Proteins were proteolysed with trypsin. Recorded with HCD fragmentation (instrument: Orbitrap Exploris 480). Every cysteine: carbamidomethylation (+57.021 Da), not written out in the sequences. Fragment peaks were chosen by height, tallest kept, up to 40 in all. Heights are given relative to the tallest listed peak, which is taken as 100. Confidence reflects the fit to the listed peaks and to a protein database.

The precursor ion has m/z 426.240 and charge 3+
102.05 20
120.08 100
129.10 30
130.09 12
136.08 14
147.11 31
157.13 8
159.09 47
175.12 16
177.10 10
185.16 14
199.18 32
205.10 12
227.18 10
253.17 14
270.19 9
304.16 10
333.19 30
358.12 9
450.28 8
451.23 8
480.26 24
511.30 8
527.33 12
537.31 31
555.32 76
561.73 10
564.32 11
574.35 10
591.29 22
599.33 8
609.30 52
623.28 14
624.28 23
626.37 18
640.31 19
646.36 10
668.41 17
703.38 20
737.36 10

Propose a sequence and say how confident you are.
IRPTSIEFWK
Estimated confidence: secure

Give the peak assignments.
E immonium	102.05
F immonium	120.08
y1-H2O	129.10
y1-NH3	130.09
y1	147.11
W immonium	159.09
b3-H2O++	175.12
b2-NH3	253.17
b2	270.19
y7+++	304.16
y2	333.19
b4-H2O	450.28
y3	480.26
a5	527.33
b5-H2O	537.31
b5	555.32
y4-H2O	591.29
y4	609.30
b6	668.41